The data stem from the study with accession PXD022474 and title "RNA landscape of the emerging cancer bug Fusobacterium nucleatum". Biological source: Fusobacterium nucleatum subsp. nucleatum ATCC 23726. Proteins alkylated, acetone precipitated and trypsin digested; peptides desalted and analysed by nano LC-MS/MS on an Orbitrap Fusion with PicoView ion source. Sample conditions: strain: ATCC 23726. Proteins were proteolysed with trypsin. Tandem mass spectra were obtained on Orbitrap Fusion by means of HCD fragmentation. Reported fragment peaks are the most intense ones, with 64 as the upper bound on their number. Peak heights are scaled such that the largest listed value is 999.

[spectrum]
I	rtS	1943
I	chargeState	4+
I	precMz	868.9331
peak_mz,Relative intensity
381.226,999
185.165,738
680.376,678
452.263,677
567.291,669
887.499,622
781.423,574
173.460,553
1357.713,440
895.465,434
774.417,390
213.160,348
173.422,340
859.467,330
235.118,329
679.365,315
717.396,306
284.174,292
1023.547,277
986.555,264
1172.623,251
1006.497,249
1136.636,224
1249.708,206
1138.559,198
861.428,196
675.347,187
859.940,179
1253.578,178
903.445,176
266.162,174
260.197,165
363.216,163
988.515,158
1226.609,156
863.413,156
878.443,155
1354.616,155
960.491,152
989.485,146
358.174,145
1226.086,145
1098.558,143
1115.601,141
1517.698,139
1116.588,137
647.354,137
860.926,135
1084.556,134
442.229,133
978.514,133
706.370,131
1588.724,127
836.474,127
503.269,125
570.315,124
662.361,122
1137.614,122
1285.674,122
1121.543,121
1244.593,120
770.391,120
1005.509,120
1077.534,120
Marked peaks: 185.17 a2, 213.16 b2, 235.12 internal PH, 266.16 y2-H2O, 284.17 y2, 358.17 internal NDK, 363.22 y3-H2O, 381.23 y3, 442.23 b4, 452.26 y4, 503.27 y9-H2O++, 567.29 y5, 570.32 b5, 662.36 y6-H2O, 680.38 y6, 717.40 b6, 774.42 b7, 781.42 y7, 878.44 y8-NH3, 887.50 b8, 895.47 y8, 978.51 b18++, 986.56 b9, 1005.51 y9-H2O, 1006.50 y9-NH3, 1115.60 b10, 1121.54 y10-NH3, 1138.56 y10, 1172.62 b11, 1253.58 y11, 1354.62 y12, 1517.70 y13, 1588.72 y14
Interpretation: VLNDKFGIVEGLM[Oxidation]TTIHAYTN[Deamidated]DQNTLDAPHK
Reliability: 95%
Modified residues: oxidation on M13 and deamidation on N21
Elemental formula: C152H238N40O51S
Monoisotopic mass: 3471.6980 Da
Matched intensity: 63%
Backbone bonds with an ion: 21 of 30
Organism: Fusobacterium nucleatum
Order taken from the database: V1-L2, N3-D4, L12-H17, D22-Q23, H30-K31